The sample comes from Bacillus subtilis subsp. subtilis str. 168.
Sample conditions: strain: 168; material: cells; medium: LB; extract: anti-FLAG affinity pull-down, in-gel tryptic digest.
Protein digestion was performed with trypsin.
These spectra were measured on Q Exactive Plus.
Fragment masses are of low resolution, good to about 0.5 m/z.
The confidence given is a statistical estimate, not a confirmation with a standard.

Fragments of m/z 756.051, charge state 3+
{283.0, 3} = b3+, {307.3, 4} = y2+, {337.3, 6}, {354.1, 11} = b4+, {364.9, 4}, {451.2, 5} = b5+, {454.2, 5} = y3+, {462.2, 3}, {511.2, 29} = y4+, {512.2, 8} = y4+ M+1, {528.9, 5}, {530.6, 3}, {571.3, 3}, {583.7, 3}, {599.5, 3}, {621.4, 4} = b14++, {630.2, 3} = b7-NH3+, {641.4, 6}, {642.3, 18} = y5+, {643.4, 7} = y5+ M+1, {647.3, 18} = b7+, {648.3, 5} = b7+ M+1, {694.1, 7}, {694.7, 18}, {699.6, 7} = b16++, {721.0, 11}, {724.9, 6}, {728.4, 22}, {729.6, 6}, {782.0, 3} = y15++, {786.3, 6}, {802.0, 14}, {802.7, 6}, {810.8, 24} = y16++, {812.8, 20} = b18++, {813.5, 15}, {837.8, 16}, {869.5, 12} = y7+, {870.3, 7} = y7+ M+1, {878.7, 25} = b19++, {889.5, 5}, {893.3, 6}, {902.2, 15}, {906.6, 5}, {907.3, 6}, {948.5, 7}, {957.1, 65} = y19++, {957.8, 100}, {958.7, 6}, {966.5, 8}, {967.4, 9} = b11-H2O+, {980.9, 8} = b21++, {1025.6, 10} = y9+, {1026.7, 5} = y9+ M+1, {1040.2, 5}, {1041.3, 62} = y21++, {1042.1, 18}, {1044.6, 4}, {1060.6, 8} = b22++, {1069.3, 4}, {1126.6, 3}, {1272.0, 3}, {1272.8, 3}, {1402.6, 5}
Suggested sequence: ANPAPPVGPALGQAGVNIMGFC(+57.02)K 99%
Modifications: carbamidomethylation on C22 | Formula: C100H160N28O28S2 | Calculated mass: 2265.1398 Da | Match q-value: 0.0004 | Organism: Bacillus subtilis | Order not fixed by the main ion series: A1-N2, P6-V7, P9-A14, G15-V16, N17-I18